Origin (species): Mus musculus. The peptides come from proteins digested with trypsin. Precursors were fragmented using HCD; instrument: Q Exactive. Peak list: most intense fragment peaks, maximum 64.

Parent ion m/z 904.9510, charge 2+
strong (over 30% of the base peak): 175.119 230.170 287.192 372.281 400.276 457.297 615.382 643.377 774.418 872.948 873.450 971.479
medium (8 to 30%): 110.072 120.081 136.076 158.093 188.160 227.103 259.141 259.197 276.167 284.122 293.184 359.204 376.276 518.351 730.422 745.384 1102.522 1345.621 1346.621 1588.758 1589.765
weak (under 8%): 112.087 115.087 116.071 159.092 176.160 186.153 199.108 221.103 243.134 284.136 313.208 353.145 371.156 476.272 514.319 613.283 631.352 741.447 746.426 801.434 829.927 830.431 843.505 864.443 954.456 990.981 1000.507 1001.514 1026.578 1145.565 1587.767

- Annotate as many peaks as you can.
  112.087: imm(R-NH3)
158.093: y1-NH3
159.092: imm(W)
175.119: y1
230.170: whole tag
259.141: y2-NH3
259.197: a1
276.167: y2
284.122: int. PEG
287.192: b1
359.204: y3-CH4SO
371.156: int. PEGS
372.281: a2
400.276: b2
457.297: b3
613.283: int. PEGSIE
615.382: a4
643.377: b4
745.384: y7-CH4SO
746.426: a5
774.418: b5
872.948: precursor-CH4SO++
873.450: precursor-CH4SO++ 13C
971.479: y9-CH4SO
1000.507: b7
1001.514: b7 13C
1102.522: y10-CH4SO
1345.621: y12-CH4SO
1346.621: y12-CH4SO 13C

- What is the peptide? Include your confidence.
  [+229.1629]-GIGWMPEGSIEM[+15.9949]TR, 99%